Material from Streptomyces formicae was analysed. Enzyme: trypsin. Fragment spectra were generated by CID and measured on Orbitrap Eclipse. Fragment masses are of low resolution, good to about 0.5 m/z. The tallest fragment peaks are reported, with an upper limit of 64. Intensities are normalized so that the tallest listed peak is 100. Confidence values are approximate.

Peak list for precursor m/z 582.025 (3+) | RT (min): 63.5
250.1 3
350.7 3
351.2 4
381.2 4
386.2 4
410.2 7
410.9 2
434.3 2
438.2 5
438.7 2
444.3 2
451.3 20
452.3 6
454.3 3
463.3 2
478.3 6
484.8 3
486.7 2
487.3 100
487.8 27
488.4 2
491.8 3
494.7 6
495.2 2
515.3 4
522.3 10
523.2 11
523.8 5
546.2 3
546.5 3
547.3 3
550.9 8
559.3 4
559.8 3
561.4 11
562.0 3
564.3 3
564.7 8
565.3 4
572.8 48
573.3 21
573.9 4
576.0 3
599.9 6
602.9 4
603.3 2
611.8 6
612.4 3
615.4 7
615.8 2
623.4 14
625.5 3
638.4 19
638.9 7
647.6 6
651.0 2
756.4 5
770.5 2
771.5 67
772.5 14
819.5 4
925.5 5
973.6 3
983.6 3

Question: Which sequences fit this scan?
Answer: [+304.2071]-QLPGAPGPVTAK[+304.2071] 99%

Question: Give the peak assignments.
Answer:
451.3	y1
452.3	y1+i
487.3	y7²⁺
522.3	y2
523.2	y8²⁺
561.4	b9²⁺
599.9	y10²⁺
611.8	b10²⁺
623.4	y3
638.4	b11-H2O²⁺
771.5	b5
772.5	b5+i
819.5	y5
925.5	b7
973.6	y7